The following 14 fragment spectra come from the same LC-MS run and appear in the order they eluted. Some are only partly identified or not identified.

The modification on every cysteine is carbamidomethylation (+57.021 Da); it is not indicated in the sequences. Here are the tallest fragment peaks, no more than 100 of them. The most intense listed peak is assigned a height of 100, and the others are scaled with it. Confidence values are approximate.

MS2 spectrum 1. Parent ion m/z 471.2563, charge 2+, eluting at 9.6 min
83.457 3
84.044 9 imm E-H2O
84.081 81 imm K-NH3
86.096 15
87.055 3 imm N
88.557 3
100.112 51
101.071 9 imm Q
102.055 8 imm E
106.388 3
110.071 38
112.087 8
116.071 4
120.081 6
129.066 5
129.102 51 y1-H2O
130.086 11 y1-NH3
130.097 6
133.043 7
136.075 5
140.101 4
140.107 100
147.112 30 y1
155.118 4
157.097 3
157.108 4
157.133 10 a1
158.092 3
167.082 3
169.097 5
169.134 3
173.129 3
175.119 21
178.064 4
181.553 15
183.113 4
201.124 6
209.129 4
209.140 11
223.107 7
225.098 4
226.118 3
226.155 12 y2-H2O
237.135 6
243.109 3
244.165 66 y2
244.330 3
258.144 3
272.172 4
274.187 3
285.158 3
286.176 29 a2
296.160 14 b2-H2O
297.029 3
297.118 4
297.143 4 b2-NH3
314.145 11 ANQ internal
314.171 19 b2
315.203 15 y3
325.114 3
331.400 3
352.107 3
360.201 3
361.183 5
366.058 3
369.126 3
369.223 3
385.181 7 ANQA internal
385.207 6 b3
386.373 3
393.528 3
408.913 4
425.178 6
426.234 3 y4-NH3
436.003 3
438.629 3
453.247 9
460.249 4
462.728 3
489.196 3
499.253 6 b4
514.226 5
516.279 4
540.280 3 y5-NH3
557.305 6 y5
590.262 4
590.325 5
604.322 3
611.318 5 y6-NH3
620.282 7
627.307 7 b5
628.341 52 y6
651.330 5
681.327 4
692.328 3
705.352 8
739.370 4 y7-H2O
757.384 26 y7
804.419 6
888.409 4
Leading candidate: K[Propionyl]EANQAPK 0.85; or something else 0.15
Bonds covered: 7 of 7
Protein match: Leucine-rich repeat-containing protein 59 (LRRC59, Q96AG4)
Location: 219-226

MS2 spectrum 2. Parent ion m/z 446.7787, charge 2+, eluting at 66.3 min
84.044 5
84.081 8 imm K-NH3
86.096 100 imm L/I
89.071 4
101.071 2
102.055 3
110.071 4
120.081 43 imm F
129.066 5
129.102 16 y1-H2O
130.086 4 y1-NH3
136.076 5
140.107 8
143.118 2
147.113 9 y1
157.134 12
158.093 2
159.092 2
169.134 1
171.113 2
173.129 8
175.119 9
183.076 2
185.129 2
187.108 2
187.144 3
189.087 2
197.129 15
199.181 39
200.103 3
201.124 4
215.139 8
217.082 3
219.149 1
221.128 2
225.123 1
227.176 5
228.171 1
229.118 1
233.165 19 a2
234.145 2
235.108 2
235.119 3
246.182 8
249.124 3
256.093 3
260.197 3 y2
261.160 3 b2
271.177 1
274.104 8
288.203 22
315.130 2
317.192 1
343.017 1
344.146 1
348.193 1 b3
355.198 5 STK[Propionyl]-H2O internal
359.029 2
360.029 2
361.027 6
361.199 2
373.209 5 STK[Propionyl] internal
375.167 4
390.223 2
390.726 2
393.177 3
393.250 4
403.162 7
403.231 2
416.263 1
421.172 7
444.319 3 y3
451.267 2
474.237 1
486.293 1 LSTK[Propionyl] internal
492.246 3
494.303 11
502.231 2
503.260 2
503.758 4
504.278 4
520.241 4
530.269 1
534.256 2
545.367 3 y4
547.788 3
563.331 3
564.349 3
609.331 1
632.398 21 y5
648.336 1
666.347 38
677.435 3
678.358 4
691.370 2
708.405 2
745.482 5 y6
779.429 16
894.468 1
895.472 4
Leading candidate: FLSTK[Propionyl]LK 0.75; or something else 0.25

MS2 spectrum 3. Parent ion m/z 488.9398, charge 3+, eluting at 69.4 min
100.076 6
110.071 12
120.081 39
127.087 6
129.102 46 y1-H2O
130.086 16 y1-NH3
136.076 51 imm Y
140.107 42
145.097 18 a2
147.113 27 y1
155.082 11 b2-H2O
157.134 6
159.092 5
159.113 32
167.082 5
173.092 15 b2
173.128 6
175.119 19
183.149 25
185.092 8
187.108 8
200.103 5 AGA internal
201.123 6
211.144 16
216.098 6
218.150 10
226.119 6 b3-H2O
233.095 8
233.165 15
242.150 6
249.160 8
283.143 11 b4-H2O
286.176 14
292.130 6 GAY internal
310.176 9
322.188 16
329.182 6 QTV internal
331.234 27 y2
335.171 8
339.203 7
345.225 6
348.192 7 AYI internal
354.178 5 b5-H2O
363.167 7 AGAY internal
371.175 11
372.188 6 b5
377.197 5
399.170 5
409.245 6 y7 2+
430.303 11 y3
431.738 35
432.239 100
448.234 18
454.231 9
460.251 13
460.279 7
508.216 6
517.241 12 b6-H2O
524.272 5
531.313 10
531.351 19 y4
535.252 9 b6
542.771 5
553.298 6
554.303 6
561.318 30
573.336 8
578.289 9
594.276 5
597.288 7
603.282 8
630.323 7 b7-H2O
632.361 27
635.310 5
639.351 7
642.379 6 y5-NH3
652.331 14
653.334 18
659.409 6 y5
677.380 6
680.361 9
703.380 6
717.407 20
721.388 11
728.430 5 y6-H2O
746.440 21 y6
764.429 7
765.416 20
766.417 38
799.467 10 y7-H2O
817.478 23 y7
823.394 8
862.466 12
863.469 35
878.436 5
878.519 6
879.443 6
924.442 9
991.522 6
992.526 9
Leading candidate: ATAGAYIASQTVK[Propionyl]K 0.90
Bonds covered: 10 of 13
Protein match: Proteasome subunit beta type-5 (PSMB5, P28074)
Location: 79-92

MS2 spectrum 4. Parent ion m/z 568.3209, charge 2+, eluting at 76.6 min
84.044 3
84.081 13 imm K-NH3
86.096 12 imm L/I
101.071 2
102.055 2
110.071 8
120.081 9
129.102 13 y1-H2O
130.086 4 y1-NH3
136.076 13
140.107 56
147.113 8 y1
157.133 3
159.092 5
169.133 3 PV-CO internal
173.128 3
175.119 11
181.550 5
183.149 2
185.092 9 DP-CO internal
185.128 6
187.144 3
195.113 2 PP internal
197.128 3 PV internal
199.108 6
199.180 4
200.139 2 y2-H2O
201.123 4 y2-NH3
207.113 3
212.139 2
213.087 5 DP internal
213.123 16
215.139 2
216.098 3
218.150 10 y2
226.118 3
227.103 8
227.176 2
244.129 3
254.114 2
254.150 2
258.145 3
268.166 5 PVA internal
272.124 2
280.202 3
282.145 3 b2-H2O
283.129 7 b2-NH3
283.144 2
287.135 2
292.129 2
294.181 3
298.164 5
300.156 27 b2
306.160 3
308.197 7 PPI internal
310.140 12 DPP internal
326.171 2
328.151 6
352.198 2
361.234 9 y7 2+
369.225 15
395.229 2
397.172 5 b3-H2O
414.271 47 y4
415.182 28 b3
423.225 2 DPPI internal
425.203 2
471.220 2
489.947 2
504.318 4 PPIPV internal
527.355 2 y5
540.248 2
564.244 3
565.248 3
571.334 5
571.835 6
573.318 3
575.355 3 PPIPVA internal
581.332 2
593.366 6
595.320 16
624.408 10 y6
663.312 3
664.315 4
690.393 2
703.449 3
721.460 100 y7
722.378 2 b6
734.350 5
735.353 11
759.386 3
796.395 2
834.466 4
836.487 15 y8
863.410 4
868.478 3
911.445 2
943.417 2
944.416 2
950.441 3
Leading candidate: DK[Propionyl]DPPIPVAK 0.90
Bonds covered: 7 of 9
Protein match: Protein disulfide-isomerase A4 (PDIA4, P13667)
Location: 110-119

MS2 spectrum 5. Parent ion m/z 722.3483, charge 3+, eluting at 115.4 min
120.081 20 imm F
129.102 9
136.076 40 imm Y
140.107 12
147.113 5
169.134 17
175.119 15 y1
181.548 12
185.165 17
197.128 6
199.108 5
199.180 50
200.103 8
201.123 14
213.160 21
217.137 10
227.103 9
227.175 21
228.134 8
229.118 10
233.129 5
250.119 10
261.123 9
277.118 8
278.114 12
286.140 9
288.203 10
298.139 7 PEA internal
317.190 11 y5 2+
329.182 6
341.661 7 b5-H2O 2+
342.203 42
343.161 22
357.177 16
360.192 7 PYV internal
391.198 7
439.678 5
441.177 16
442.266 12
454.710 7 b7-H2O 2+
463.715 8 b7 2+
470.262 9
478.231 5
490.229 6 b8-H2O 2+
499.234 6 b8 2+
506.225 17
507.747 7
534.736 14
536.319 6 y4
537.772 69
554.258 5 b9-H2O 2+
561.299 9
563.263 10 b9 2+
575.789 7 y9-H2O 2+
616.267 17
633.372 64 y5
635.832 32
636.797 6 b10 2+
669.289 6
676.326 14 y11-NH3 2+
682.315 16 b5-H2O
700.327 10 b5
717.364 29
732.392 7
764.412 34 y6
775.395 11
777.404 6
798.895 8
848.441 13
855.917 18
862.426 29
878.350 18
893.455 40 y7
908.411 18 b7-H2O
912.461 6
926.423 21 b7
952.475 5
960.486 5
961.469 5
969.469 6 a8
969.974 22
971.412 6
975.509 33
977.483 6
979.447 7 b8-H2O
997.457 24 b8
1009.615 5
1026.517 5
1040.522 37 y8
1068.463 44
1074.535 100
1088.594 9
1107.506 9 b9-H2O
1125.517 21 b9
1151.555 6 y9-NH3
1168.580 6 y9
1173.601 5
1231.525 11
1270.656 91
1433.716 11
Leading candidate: EK[Propionyl]DRDPEAQFEMPYVVR 0.90
Bonds covered: 9 of 16
Protein match: Protein arginine N-methyltransferase 5 (PRMT5, O14744)
Location: 489-505

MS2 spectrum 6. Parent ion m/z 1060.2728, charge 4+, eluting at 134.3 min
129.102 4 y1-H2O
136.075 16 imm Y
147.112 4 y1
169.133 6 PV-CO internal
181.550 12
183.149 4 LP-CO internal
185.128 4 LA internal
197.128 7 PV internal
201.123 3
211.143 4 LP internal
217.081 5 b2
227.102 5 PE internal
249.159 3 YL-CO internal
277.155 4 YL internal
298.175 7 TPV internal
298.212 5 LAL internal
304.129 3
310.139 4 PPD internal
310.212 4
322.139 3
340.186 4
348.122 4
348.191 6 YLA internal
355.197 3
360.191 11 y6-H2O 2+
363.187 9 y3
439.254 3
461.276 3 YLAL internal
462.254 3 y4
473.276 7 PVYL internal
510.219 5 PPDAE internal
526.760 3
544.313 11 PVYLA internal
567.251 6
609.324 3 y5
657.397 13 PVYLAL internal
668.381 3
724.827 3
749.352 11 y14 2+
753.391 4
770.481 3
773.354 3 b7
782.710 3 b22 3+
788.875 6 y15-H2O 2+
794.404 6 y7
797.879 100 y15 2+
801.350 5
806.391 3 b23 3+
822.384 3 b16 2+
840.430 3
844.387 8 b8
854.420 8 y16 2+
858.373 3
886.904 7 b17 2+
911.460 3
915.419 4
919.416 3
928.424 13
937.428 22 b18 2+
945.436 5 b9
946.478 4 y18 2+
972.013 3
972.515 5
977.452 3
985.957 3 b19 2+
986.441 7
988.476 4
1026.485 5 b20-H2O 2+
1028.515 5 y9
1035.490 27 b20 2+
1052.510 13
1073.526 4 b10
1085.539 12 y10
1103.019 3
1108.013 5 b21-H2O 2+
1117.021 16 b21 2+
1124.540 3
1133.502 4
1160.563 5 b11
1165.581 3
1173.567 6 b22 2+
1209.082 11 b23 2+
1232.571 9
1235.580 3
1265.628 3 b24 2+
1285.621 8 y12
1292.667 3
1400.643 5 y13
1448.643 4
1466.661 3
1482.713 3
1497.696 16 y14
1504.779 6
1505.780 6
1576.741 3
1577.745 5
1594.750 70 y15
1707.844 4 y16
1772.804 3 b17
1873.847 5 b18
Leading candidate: TDM[Oxidation]AGPK[Propionyl]ATKSPEEGAETPVYLALLPPDAEGPHGQFVSEK isolated at M+1 0.85; or something else 0.15
Bonds covered: 26 of 39
Protein match: Carbonyl reductase [NADPH] 1 (CBR1, P16152)
Location: 233-272

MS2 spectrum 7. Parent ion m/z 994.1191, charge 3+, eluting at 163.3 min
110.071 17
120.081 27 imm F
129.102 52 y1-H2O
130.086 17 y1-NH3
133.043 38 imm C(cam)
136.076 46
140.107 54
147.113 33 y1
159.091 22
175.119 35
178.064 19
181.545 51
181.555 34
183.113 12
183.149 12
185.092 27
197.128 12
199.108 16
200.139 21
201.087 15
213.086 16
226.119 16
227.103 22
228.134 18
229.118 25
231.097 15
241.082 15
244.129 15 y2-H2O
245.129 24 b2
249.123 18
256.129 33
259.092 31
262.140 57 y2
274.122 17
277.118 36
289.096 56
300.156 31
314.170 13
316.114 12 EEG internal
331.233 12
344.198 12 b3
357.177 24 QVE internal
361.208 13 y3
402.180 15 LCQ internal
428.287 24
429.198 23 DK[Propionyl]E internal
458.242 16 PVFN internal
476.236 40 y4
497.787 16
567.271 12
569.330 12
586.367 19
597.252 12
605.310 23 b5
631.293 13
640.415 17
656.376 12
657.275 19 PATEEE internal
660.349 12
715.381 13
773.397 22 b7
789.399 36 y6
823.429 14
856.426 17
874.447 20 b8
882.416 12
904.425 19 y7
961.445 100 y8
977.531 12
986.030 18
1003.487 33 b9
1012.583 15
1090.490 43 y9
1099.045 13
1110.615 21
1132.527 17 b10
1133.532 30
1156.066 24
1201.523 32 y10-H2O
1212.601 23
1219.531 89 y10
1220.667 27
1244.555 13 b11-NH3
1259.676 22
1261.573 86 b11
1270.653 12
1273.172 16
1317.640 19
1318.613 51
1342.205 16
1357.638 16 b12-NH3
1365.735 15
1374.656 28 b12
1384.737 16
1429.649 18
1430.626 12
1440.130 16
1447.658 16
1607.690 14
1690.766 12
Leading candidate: FPVFNPATEEELCQVEEGDK[Propionyl]EDVDK 0.90
Bonds covered: 18 of 24
Protein match: Aldehyde dehydrogenase 1A1 (ALDH1A1, P00352)
Location: 38-62

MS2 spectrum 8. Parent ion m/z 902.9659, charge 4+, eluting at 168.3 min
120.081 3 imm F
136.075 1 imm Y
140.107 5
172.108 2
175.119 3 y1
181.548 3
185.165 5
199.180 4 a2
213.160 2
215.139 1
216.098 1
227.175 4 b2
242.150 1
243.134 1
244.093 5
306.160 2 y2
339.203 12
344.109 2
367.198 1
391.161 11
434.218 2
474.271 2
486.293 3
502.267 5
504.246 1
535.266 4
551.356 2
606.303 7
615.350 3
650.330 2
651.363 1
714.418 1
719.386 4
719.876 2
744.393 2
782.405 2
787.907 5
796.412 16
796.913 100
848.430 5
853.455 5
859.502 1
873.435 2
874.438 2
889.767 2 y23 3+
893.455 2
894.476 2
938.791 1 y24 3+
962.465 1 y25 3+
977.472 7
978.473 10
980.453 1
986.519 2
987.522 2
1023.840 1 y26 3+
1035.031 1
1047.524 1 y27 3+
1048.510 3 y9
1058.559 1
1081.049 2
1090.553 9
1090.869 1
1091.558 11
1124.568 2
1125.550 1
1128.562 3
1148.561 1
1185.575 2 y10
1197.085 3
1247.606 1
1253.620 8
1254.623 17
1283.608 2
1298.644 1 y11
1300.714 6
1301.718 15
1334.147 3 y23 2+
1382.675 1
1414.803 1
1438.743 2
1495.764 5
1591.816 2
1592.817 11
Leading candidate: ILLEAK[Propionyl]AFPSDHYAIESQLQLHGLNIEESMR 0.40; or something else 0.60

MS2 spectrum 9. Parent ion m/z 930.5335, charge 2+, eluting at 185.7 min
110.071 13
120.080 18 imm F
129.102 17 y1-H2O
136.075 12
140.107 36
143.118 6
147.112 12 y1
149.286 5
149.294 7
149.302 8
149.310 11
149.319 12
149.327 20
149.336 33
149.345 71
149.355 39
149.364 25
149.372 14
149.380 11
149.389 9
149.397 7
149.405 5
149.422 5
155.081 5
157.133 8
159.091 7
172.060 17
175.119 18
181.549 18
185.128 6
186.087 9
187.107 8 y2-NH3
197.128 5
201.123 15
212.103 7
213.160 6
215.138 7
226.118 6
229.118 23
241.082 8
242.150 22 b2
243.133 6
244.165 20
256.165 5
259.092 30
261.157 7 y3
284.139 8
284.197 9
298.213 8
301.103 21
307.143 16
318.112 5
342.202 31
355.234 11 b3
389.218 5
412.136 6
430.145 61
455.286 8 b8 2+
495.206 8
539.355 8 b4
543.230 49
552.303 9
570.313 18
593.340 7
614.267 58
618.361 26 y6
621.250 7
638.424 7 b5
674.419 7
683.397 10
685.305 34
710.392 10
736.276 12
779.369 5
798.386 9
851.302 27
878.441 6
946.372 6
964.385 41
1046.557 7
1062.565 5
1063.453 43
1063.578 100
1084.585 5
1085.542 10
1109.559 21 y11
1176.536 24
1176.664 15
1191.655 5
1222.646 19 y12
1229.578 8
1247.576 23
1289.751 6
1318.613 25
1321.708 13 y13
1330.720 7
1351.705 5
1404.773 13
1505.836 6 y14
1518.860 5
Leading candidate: GK[Propionyl]LK[Propionyl]VLGTAFDPFLGGK 0.40; or EVILDLIPYESIVVTR isolated at M+1 0.20; or something else 0.40
Another sequence also explains some of the peaks.

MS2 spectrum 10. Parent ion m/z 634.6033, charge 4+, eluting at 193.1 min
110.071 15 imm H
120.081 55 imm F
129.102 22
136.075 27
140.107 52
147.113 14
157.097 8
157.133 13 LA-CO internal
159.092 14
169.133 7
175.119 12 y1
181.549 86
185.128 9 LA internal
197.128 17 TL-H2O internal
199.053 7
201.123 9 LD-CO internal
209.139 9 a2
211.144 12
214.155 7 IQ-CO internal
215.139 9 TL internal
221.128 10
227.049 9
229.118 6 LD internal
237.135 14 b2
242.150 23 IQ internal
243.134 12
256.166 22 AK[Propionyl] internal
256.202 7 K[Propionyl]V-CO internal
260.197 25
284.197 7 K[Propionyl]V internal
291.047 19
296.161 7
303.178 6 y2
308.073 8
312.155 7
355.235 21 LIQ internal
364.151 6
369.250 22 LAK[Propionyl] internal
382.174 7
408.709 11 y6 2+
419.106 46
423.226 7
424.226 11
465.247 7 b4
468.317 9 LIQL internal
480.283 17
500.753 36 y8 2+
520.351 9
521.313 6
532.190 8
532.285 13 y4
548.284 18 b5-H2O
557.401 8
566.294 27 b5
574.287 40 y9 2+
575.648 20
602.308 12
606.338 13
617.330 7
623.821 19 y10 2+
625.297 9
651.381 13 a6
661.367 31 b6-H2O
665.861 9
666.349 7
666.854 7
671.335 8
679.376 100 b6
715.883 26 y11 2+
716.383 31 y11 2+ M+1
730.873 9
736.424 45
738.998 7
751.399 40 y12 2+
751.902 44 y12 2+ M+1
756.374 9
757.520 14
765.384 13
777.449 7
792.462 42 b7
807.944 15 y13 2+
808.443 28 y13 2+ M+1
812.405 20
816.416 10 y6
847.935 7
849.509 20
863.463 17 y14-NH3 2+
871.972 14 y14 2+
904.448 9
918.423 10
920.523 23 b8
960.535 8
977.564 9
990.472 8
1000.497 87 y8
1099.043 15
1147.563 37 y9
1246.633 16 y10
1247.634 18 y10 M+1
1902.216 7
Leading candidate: HVLDTLIQLAK[Propionyl]VFPSHFTQQR isolated at M+1 0.90
Bonds covered: 15 of 20
Protein match: E3 ubiquitin-protein ligase HUWE1 (HUWE1, Q7Z6Z7)
Location: 3335-3355

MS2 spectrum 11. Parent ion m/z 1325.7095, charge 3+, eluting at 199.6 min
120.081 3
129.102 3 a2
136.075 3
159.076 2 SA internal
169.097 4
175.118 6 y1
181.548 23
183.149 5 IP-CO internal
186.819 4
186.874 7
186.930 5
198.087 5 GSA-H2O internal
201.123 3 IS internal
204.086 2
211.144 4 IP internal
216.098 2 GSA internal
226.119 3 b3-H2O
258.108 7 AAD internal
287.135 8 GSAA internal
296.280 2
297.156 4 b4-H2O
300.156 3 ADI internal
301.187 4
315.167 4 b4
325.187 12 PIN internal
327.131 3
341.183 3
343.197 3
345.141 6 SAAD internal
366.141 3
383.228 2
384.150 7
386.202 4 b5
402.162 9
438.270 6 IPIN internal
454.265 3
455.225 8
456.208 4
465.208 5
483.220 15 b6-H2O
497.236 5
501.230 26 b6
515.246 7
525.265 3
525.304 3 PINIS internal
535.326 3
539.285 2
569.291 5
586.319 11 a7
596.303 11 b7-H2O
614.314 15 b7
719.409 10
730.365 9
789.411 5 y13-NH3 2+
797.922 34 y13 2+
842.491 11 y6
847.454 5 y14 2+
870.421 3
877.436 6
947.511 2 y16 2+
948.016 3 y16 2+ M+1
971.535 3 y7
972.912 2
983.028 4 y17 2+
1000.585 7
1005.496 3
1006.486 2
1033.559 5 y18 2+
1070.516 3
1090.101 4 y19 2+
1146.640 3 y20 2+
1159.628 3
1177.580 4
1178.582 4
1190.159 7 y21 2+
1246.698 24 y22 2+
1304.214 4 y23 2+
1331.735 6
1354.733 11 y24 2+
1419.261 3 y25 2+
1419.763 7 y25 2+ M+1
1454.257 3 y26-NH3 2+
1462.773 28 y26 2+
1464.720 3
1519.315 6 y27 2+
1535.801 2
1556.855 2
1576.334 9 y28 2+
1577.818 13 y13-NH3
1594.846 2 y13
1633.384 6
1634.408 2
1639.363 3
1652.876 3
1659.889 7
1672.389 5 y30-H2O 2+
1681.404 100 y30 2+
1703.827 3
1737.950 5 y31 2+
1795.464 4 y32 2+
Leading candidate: VGSAADIPINISETDLSLLTATVVPPSGREEPCLLK[Propionyl]R 0.80; or something else 0.20

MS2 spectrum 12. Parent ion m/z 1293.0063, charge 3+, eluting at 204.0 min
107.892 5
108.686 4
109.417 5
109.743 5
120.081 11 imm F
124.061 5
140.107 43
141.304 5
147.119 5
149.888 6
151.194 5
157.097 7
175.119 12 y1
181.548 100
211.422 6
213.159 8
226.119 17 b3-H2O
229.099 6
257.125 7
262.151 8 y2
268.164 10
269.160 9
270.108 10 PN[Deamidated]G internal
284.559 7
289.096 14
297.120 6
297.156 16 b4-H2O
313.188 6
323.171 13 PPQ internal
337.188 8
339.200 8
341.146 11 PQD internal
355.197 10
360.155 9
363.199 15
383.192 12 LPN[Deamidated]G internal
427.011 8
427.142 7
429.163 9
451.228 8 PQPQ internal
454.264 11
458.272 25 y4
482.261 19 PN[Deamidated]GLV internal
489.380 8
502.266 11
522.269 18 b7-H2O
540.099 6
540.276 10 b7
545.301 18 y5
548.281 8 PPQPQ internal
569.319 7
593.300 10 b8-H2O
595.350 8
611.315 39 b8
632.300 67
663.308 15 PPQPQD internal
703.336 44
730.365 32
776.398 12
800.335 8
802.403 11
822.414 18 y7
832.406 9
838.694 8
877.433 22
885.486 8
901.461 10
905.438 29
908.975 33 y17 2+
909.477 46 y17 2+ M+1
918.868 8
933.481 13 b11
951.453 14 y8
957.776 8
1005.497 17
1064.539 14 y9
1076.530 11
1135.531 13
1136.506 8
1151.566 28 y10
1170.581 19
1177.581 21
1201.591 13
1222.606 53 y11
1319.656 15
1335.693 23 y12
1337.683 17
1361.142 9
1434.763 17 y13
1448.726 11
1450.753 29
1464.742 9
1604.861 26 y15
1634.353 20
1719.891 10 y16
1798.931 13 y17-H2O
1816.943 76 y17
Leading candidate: ATAAPAGAPPQPQDLEFTK[Propionyl]LPN[Deamidated]GLVIASLENYSPVSR 0.40; or something else 0.60

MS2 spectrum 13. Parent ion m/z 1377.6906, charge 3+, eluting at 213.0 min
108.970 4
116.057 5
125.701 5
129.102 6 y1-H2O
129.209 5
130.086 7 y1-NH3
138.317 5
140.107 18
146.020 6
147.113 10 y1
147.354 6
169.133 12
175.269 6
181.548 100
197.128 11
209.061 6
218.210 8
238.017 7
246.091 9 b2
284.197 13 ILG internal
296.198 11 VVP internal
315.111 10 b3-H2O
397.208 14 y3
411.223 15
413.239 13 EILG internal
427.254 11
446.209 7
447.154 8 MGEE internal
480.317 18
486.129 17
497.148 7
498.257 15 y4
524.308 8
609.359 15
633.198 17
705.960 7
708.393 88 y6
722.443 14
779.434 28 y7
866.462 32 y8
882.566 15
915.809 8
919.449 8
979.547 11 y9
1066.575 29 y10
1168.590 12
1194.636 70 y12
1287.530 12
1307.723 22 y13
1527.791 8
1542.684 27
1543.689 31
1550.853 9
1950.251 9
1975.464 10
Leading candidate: NMSYQGFTK[Propionyl]DN[Deamidated]GVVPVVKELMGEEILGASLSAPLTSYK isolated at M+1 0.35; or something else 0.65

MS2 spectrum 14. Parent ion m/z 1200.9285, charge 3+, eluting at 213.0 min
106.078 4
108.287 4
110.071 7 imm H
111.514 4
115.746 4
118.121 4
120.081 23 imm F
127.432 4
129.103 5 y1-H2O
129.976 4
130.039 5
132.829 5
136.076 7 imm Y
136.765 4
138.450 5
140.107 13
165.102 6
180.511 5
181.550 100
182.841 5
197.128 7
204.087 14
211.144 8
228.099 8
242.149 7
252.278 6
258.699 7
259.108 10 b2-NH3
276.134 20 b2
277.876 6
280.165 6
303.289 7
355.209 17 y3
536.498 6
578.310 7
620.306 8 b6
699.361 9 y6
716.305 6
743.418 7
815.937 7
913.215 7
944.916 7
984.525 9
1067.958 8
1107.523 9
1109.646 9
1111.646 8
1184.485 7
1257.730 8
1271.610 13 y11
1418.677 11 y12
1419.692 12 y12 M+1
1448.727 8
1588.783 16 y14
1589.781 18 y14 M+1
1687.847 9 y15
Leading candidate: FQSSAVM[Oxidation]ALQEAREAYLVGLFEDTNLCAIHAK isolated at M+2 0.90
Bonds covered: 8 of 31
Protein match: Histone H3-7 (H3-7, Q5TEC6)
Location: 85-116

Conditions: The study's record names Escherichia coli and Homo sapiens. Protease used: trypsin. Spectra were acquired by HCD fragmentation; the instrument was Orbitrap Eclipse.